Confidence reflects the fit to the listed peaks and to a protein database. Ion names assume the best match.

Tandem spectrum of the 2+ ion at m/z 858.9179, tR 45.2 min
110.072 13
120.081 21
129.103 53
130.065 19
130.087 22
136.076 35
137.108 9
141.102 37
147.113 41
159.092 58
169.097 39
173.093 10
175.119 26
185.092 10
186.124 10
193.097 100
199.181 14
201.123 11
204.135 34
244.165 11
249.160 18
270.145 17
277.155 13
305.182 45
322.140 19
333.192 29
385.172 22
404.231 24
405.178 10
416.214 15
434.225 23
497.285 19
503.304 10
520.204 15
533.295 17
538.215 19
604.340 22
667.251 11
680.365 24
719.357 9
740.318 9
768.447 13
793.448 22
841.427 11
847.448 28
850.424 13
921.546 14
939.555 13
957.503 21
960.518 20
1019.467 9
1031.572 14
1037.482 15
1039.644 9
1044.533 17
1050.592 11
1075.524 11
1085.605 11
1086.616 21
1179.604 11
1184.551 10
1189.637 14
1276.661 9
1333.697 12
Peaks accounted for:
ion	m/z
y1	147.113
y2	204.135
y3	305.182
y4	434.225
y5	533.295
y6	680.365
y7	793.448
y8	921.546
y9	1050.592
b3	322.140
b5	538.215
b6	667.251
b9	1037.482
b10	1184.551
y1-H2O	129.103
y1-NH3	130.087
y2-H2O	186.124
y4-H2O	416.214
y11-H2O	1276.661
b4-H2O	405.178
b5-H2O	520.204
b9-H2O	1019.467
immonium F	120.081
ID: LGETDEEKLFVETGK plus a sodium ion in place of a proton (+21.982 Da), site not determined - highly likely
Protein match: Small ribosomal subunit protein mS23 (MRPS23, Q9Y3D9)
Location: 109-123

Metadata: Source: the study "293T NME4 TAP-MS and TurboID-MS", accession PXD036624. Sample origin: Homo sapiens. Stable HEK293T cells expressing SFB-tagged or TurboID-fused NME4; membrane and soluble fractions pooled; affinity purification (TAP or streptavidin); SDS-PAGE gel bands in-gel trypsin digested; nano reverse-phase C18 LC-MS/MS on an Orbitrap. Sample details: strain: HEK293T; material: cells; treatment: bait: NME4. Proteins were subjected to digestion with trypsin. Acquisition: HCD on Q Exactive HF.